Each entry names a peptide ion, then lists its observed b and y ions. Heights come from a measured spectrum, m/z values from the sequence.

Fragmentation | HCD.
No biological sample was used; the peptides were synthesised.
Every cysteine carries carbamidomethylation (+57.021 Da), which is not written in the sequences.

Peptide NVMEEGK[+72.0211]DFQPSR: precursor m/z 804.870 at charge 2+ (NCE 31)
175.119 43% <y1>
214.119 68% <b2>
345.159 24% <b3>
359.204 100% <y3>
375.182 3% <y6++>
474.202 11% <b4>
487.262 21% <y4>
603.244 7% <b5>
625.772 1% <b10++>
632.794 1% <y10++>
634.331 29% <y5>
660.266 2% <b6>
749.358 24% <y6>
860.382 2% <b7>
949.474 13% <y7>
975.409 3% <b8>
1006.495 43% <y8>
1122.477 1% <b9>
1135.538 37% <y9>
1250.536 2% <b10>
1264.580 32% <y10>
1347.589 2% <b11>
1395.621 35% <y11>
1434.621 1% <b12>

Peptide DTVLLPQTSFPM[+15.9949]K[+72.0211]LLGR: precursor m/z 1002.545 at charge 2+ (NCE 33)
175.119 13% <y1>
217.082 19% <b2>
232.140 11% <y2>
316.150 100% <b3>
345.224 7% <y3>
429.234 47% <b4>
458.309 4% <y4>
525.294 2% <y8++>
542.318 5% <b5>
658.425 4% <y5>
731.890 8% <y12++>
788.432 1% <y13++>
805.460 2% <y6>
902.513 23% <y7>
1049.581 8% <y8>
1136.613 12% <y9>
1237.661 16% <y10>
1365.719 4% <y11>
1462.772 63% <y12>
1575.856 6% <y13>

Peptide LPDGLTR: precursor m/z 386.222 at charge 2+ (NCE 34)
175.119 100% <y1>
211.144 6% <b2>
276.167 9% <y2>
326.171 1% <b3>
329.680 35% <y6++>
383.193 3% <b4>
389.251 3% <y3>
446.272 94% <y4>
561.299 100% <y5>
658.352 36% <y6>

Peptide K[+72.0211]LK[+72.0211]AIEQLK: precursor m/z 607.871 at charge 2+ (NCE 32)
147.113 100% <y1>
260.197 83% <y2>
314.207 25% <b2>
388.255 12% <y3>
414.247 12% <b6++>
451.271 6% <y7++>
478.277 3% <b7++>
507.813 1% <y8++>
514.324 26% <b3>
517.298 16% <y4>
534.819 1% <b8++>
585.361 16% <b4>
630.382 16% <y5>
698.445 1% <b5>
701.419 41% <y6>
827.487 3% <b6>
901.535 73% <y7>
955.546 1% <b7>
1014.619 16% <y8>
1068.630 2% <b8>

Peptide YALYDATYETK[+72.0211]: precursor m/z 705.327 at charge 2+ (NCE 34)
235.108 100% <b2>
348.192 18% <b3>
449.224 21% <y3>
450.203 1% <y7++>
612.288 23% <y4>
626.282 1% <b5>
713.335 19% <y5>
784.372 33% <y6>
899.399 57% <y7>
1062.463 60% <y8>
1175.547 30% <y9>
1246.584 13% <y10>

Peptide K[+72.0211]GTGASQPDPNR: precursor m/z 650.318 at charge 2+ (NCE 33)
175.119 9% <y1>
258.145 18% <b2>
359.193 17% <b3>
386.215 100% <y3>
416.214 4% <b4>
457.714 1% <b9++>
487.251 6% <b5>
501.242 4% <y4>
574.283 1% <b6>
598.294 53% <y5>
702.342 4% <b7>
726.353 8% <y6>
813.385 30% <y7>
884.422 11% <y8>
914.421 4% <b9>
941.444 28% <y9>
1042.491 21% <y10>
1099.513 25% <y11>

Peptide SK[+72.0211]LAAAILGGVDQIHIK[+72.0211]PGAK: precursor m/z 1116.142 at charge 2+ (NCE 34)
147.113 7% <y1>
218.150 8% <y2>
275.171 9% <y3>
288.155 93% <b2>
372.224 100% <y4>
401.239 77% <b3>
472.277 34% <b4>
527.319 6% <b11++>
543.314 29% <b5>
572.340 49% <y5>
614.351 52% <b6>
685.424 13% <y6>
727.435 24% <b7>
752.928 5% <y14++>
822.483 44% <y7>
840.519 5% <b8>
935.567 6% <y8>
1063.626 12% <y9>
1178.653 17% <y10>
1277.721 7% <y11>
1334.743 27% <y12>
1391.764 82% <y13>
1504.848 58% <y14>
1546.859 8% <b15>
1617.932 23% <y15>
1659.943 7% <b16>
1688.969 19% <y16>
1760.006 11% <y17>
1831.044 8% <y18>
1860.059 9% <b17>
1944.128 4% <y19>

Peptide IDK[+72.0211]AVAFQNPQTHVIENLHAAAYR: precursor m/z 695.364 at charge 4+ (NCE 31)
175.119 30% <y1>
229.118 37% <b2>
230.122 6% <y6+++>
338.182 7% <y2>
344.680 19% <y6++>
409.219 14% <y3>
409.226 14% <b7++>
429.234 76% <b3>
458.243 17% <y8++>
465.249 2% <y12+++>
480.257 18% <y4>
498.932 4% <y13+++>
500.271 40% <b4>
522.765 8% <y9++>
530.277 6% <b9++>
551.294 45% <y5>
573.969 38% <y15+++>
578.803 7% <b10++>
599.340 15% <b5>
611.983 15% <y16+++>
628.841 7% <y11++>
670.377 12% <b6>
688.353 39% <y6>
693.357 1% <b12++>
697.370 20% <y12++>
703.692 30% <y18+++>
727.371 49% <y19+++>
747.894 23% <y13++>
760.394 28% <y20+++>
761.886 1% <b13++>
784.073 5% <y21+++>
801.437 9% <y7>
811.924 4% <y14++>
814.424 4% <b22+++>
860.450 100% <y15++>
889.121 2% <y23+++>
915.480 15% <y8>
917.471 29% <y16++>
945.504 1% <b8>
981.501 22% <y17++>
989.505 1% <b17++>
1044.522 20% <y9>
1046.047 1% <b18++>
1055.035 18% <y18++>
1059.547 2% <b9>
1090.553 31% <y19++>
1140.088 12% <y20++>
1157.606 19% <y10>
1175.606 14% <y21++>
1256.675 11% <y11>
1393.734 2% <y12>
1494.781 2% <y13>
1719.893 1% <y15>

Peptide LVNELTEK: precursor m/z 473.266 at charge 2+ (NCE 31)
147.113 11% <y1>
213.160 30% <b2>
276.155 6% <y2>
327.203 5% <b3>
367.190 1% <y6++>
377.203 20% <y3>
416.724 1% <y7++>
456.245 5% <b4>
490.287 16% <y4>
619.330 10% <y5>
733.373 100% <y6>
799.420 1% <b7>
832.441 23% <y7>